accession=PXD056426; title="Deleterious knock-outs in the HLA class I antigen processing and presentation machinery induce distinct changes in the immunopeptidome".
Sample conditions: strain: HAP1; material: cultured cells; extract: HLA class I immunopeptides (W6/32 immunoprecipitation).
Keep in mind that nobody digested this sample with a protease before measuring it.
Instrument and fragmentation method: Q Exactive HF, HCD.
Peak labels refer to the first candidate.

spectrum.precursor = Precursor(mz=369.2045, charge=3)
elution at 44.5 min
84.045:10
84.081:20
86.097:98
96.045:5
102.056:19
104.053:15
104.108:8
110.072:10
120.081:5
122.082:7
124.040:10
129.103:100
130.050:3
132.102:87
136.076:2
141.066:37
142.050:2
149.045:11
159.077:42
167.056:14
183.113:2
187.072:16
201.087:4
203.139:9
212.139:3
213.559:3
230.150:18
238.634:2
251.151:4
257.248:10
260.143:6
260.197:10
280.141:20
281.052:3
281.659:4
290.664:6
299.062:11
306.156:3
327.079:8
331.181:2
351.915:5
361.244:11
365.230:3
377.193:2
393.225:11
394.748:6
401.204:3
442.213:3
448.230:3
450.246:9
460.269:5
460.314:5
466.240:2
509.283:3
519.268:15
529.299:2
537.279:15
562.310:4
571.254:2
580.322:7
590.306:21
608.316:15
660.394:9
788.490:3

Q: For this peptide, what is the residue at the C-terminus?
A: Leucine or isoleucine (L/I)

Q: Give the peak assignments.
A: 132.102 is y1+ +L, 260.197 is y2+ +K, 361.244 is y3+ +T, 460.314 is y4+ +V, 660.394 is y6+ +AE, 788.490 is y7+ +K, 394.748 is y7++, 460.269 is y8++ +M, 187.072 is b2+ +GE, 159.077 is a2+, 331.181 is internal MKA, 401.204 is internal AEVT, 84.045 is imm. E-H2O, 84.081 is imm. K-NH3, 86.097 is imm. L/I, 102.056 is imm. E, 104.053 is imm. M

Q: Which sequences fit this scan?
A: GEMKAEVTKL
Match confidence: confident, 99%

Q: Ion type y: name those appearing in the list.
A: y1, y2, y3, y4, y6, y7 and y8.

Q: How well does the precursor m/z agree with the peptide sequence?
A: That is an error of +6.1 ppm, since the calculated m/z is 369.2022.